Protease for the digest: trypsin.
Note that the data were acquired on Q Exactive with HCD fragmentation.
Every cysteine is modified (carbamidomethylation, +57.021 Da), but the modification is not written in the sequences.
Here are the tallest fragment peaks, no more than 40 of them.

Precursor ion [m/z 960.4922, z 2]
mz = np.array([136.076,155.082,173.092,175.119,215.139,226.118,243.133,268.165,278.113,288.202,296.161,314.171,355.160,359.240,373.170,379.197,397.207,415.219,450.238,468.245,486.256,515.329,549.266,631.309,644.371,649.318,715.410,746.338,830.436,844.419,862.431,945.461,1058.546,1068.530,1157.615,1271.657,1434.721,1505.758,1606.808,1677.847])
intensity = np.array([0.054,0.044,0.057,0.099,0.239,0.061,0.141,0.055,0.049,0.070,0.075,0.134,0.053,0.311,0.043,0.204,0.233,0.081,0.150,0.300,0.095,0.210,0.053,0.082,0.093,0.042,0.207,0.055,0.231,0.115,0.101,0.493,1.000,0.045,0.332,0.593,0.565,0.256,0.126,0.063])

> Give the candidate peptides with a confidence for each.
EIATAYNVLDDAEGVALR (0.99)

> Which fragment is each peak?
imm Y (136.076), internal-AT-H2O (155.082), internal-AT (173.092), y1 (175.119), a2 (215.139), b2 (243.133), internal-YN (278.113), y2 (288.202), b3-H2O (296.161), b3 (314.171), y3 (359.240), b4-H2O (397.207), b4 (415.219), b5-H2O (468.245), b5 (486.256), y5 (515.329), b6-H2O (631.309), y6 (644.371), b6 (649.318), y7 (715.410), b7-NH3 (746.338), y8 (830.436), b8-H2O (844.419), b8 (862.431), y9 (945.461), y10 (1058.546), y11 (1157.615), y12 (1271.657), y13 (1434.721), y14 (1505.758), y15 (1606.808), y16 (1677.847)

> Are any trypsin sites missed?
There are none.